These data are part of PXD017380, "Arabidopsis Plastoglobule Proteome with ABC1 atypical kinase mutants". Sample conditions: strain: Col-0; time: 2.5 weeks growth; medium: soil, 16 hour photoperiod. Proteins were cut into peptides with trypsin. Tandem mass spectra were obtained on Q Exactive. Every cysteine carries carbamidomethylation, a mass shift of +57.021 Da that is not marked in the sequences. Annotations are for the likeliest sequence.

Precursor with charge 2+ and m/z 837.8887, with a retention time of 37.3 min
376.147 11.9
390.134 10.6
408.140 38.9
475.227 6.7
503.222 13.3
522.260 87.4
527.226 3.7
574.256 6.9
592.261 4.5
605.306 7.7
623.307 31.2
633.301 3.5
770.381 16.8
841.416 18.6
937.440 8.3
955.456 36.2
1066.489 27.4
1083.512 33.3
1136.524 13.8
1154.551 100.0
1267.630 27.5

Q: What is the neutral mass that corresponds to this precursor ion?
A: 1673.763 Da [(m/z − 1.00728) × 2].

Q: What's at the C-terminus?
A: The residue is lysine (K).

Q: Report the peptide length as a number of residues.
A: 14 residues.

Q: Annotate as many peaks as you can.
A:
- y4, 522.260
- y5, 623.307
- y6, 770.381
- y7, 841.416
- y8, 955.456
- y9, 1083.512
- y10, 1154.551
- y11, 1267.630
- b3, 408.140
- b5, 592.261
- y8-H2O, 937.440
- y9-NH3, 1066.489
- y10-H2O, 1136.524
- b3-H2O, 390.134
- b4-H2O, 503.222
- b5-H2O, 574.256

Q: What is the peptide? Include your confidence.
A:
1. EDYLAQNAFTPYDK - 0.99

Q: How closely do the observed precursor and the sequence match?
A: Theoretical m/z = 837.8859, thus error = +3.3 ppm.

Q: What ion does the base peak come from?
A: That's y10 at m/z 1154.551, in other words the last 10 residues (AQNAFTPYDK), charge 1+.

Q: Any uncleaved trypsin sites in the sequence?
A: No missed cleavages.